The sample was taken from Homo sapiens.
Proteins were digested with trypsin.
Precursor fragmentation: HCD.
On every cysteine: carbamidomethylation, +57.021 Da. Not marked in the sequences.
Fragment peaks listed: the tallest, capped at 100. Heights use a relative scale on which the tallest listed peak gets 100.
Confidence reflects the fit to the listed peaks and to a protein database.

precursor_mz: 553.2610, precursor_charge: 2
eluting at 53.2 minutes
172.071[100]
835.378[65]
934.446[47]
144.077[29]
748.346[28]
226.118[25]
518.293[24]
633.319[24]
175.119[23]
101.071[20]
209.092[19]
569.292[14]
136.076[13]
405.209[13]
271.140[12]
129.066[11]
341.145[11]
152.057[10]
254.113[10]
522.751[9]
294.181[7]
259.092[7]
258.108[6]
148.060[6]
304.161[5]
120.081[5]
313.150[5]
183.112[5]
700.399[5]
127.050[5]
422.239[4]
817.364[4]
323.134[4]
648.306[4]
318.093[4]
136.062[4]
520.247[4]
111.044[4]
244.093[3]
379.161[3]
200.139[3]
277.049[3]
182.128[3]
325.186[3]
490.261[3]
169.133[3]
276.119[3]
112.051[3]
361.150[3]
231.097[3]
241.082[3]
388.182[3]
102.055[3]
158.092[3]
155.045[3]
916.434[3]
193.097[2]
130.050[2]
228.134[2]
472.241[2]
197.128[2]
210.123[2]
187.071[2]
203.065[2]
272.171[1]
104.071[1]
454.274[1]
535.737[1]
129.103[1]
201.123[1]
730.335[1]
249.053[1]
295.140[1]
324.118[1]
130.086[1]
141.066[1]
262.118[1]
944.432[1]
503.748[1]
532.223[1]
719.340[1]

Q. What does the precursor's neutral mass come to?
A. First m/z − 1.00728, then × 2: 1104.507 Da.

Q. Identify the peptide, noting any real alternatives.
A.
  (carb)-QVSDDLTER: very strong

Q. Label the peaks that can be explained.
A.
101.071	imm Q
102.055	imm E
144.077	a1
158.092	y1-NH3
172.071	b1
175.119	y1
203.065	int. SD
231.097	int. TE
254.113	b2-NH3
271.140	b2
304.161	y2
318.093	int. SDD
341.145	b3-NH3
388.182	y3-NH3
405.209	y3
518.293	y4
633.319	y5
730.335	y6-H2O
748.346	y6
817.364	y7-H2O
835.378	y7
916.434	y8-H2O
934.446	y8